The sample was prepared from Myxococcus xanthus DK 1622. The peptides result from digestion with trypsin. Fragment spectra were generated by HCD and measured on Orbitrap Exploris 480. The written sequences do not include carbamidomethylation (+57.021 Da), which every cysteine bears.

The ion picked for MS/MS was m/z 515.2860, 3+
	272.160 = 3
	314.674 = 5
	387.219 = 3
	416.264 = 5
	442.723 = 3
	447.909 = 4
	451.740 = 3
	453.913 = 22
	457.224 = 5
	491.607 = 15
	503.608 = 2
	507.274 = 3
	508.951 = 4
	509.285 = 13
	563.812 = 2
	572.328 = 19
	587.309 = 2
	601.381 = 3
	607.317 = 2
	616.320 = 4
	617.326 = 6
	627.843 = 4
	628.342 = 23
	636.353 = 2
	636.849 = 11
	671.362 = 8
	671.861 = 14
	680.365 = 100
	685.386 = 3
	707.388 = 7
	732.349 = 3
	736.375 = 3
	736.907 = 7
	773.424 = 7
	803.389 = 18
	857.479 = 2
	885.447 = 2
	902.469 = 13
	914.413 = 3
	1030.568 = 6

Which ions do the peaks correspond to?
272.160 is b3, 387.219 is y7²⁺, 451.740 is y8²⁺, 453.913 is y12³⁺, 491.607 is y13³⁺, 507.274 is y9-NH3²⁺, 509.285 is p-H2O³⁺, 563.812 is y10-NH3²⁺, 572.328 is y10²⁺, 601.381 is y5, 627.843 is y11-H2O²⁺, 628.342 is y11-NH3²⁺, 636.849 is y11²⁺, 671.362 is y12-H2O²⁺, 680.365 is y12²⁺, 736.907 is y13²⁺, 773.424 is y7, 885.447 is y8-NH3, 902.469 is y8, 1030.568 is y9

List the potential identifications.
ALSEIKEGDRLQGK
Conf.: 99%